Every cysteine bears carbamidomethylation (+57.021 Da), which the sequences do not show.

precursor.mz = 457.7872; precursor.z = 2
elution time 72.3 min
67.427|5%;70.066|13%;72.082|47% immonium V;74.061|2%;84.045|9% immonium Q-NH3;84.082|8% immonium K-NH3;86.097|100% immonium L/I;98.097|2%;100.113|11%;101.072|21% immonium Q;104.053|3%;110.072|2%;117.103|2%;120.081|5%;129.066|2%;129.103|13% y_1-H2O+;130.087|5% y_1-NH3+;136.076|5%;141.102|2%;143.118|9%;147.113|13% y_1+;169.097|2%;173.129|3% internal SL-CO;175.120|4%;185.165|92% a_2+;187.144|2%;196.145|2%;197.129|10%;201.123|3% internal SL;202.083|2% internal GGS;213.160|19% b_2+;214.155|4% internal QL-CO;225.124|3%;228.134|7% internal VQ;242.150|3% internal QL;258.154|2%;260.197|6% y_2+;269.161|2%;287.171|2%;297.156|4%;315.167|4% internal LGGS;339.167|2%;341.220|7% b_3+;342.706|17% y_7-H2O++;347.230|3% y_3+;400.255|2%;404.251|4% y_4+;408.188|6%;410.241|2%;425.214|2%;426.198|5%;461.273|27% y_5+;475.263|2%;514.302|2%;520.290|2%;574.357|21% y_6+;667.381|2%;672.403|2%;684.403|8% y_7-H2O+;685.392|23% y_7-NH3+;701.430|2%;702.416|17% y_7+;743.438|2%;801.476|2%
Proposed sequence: LVQLGGSLK
Chance of being right: 99%
Alternative assignments: n/a
Modified residues: none; Formula: C41H75N11O12; Share of listed intensity explained: 79%; Bonds covered: 7 of 8; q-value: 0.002; Neutral mass: 913.560 Da; Specificity: one end was not made by the enzyme; Residues whose order the peaks leave open: L1-V2

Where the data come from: Cleaved with trypsin. Spectra from Q Exactive HF, fragmentation method HCD.